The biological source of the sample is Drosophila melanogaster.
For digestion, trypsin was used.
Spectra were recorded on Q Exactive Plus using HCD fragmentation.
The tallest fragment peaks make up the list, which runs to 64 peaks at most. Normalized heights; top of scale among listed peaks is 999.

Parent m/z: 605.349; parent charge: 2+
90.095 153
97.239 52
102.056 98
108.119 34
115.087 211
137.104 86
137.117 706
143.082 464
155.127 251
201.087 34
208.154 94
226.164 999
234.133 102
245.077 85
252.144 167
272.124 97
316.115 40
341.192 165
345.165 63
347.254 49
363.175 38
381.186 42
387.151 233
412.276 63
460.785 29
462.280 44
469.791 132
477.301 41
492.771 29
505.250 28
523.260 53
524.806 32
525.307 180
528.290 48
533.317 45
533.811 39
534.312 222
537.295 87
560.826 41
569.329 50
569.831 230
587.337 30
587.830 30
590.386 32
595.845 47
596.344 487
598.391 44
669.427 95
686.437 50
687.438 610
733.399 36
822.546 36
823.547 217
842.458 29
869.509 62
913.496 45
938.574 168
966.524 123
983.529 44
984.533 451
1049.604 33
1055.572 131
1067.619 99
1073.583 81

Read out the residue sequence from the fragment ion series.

The 2+ precursor ion, m/z 605.349, has neutral mass 1208.683 Da.

y series, read from the C-terminus, starting from water plus a proton (19.018):
y1 155.127: +136.109 = K(+8.01)
y2 226.164: +71.037 = A
y3 341.192: +115.028 = D
y4 477.301: +136.109 = K(+8.01)
y5 590.386: +113.085 = L/I
y6 687.438: +97.052 = P
y7 823.547: +136.109 = K(+8.01)
y8 938.574: +115.027 = D
y9 1067.619: +129.045 = E
Difference between MH+ and the last y ion: 142.07 = possibly A + A

b series, N-terminal residue first, counted from a proton (1.007):
b2 143.082: +142.075 = possibly A + A
b3 272.124: +129.042 = E
b4 387.151: +115.027 = D
b5 523.260: +136.109 = K(+8.01)
b7 733.399: +210.139 = possibly L/I + P
b8 869.509: +136.110 = K(+8.01)
b9 984.533: +115.024 = D
b10 1055.572: +71.039 = A
The gap from the last b ion to the whole peptide (MH+, less water) is 136.11, which corresponds to K(+8.01)

That gives {142.075}EDK(+8)PLK(+8)DAK(+8); these steps do not settle the rest. I and L are not distinguished.

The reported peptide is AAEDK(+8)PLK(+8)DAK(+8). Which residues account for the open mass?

Gap 142.075 -> AA (142.074)
Whole peptide: calculated 1208.683 Da, measured 1208.683.

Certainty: 0.99
Matched peaks:
| m/z | ion |
|---|---|
| 102.056 | Imm-E |
| 115.087 | a2 |
| 137.117 | y1-H2O |
| 143.082 | b2 |
| 155.127 | y1 |
| 201.087 | internal AE |
| 208.154 | y2-H2O |
| 226.164 | y2 |
| 245.077 | internal ED |
| 252.144 | internal DK(+8) |
| 272.124 | b3 |
| 316.115 | internal AED |
| 341.192 | y3 |
| 347.254 | internal K(+8)PL |
| 363.175 | internal EDK(+8)-H2O |
| 381.186 | internal EDK(+8) |
| 387.151 | b4 |
| 412.276 | y7++ |
| 460.785 | y8-H2O++ |
| 462.280 | internal DK(+8)PL |
| 469.791 | y8++ |
| 477.301 | y4 |
| 492.771 | b9++ |
| 505.250 | b5-H2O |
| 523.260 | b5 |
| 525.307 | y9-H2O++ |
| 528.290 | b10++ |
| 533.317 | internal PLK(+8)DA |
| 534.312 | y9++ |
| 560.826 | y10-H2O++ |
| 569.831 | y10++ |
| 590.386 | y5 |
| 596.344 | p-H2O++ |
| 669.427 | y6-H2O |
| 687.438 | y6 |
| 733.399 | b7 |
| 823.547 | y7 |
| 869.509 | b8 |
| 938.574 | y8 |
| 966.524 | b9-H2O |
| 984.533 | b9 |
| 1049.604 | y9-H2O |
| 1055.572 | b10 |
| 1067.619 | y9 |